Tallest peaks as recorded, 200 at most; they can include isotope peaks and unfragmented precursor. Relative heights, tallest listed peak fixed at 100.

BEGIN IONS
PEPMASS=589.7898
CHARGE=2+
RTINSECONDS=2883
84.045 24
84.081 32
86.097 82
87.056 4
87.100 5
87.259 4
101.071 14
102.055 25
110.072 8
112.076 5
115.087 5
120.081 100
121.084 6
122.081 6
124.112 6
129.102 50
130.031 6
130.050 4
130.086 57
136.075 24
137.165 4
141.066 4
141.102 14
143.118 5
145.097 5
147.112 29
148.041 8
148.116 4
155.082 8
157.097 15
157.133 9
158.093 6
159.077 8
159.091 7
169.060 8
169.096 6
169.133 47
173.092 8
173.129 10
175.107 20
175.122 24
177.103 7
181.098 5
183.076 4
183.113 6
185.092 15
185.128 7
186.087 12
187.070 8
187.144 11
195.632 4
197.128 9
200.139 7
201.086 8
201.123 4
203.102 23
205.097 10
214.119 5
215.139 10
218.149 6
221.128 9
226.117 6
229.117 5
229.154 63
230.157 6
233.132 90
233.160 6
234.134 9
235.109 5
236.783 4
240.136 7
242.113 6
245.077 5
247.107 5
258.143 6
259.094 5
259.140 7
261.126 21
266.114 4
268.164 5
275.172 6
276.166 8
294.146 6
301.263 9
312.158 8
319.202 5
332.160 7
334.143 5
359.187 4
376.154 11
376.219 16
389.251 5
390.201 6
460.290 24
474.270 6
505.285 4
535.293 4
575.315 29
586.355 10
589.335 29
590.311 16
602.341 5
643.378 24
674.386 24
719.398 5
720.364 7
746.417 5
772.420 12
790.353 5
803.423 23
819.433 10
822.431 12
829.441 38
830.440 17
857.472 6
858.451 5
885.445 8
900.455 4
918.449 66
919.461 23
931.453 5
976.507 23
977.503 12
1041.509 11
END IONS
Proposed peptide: M(+15.99)IDEVDAITR
Conf.: near certain, 99%
Calculated monoisotopic mass: 1177.5649 Da
Share of listed intensity explained: 29%
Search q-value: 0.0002
Stretches of unproven order: M1-I2
Ions assigned:
175.122: y1
276.166: y2
389.251: y3
460.290: y4
575.315: y5
674.386: y6
803.423: y7
918.449: y8
261.126: b2
376.154: b3
158.093: y1-NH3
259.140: y2-NH3
900.455: y8-H2O
197.128: b2-CH4SO
312.158: b3-CH4SO
233.132: a2
84.045: imm(E-H2O)
86.097: imm(L/I)
102.055: imm(E)
87.100: imm(L/I) M+1
234.134: a2 M+1

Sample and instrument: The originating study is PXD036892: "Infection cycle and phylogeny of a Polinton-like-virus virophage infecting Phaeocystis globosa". The study isolates and characterises a virophage (PgVV-14T) that co-infects the alga Phaeocystis globosa together with the giant virus PgV-14T. Proteomics was done on purified viral particles, a virophage-only lysate, and infected versus control cells at early, middle and late infection (4, 6 and 8 h). Sample conditions: method: Q Exactive HF. The proteins were cleaved with trypsin. For these spectra the fragmentation method was HCD.